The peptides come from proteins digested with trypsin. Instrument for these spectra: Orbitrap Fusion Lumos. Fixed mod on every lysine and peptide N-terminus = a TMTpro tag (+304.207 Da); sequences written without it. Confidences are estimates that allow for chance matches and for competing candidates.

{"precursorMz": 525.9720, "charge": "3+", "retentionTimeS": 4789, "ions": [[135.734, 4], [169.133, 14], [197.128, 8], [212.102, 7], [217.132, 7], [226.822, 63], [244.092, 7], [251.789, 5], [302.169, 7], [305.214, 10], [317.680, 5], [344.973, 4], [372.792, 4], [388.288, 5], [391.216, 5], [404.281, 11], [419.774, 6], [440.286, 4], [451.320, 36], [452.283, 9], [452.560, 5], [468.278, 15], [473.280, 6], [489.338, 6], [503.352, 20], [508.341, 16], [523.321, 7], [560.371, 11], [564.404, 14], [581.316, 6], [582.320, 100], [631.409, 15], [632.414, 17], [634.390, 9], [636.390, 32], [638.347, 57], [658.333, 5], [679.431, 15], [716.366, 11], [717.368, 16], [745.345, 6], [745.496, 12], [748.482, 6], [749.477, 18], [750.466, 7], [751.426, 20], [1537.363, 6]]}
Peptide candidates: {"YNPFADLK": "99%"}
Modifications: only the fixed ones; Theoretical neutral mass: 1574.8954 Da; Precursor mass error: -0.8 ppm; Matched intensity: 30%; Neutral mass: 1574.894 Da
Annotation: 582.320 b2 | 451.320 y1 | 679.431 y3 | 468.278 b1 | 564.404 y2 | 305.214 cleaved tag | 750.466 y4 | 440.286 a1
Looks chimeric with: LAAALIGADGQIR, charge 3, m/z 524.98; its peaks: 473.280 y4 | 489.338 b2 | 560.371 b3 | 631.409 b4 | 716.366 y7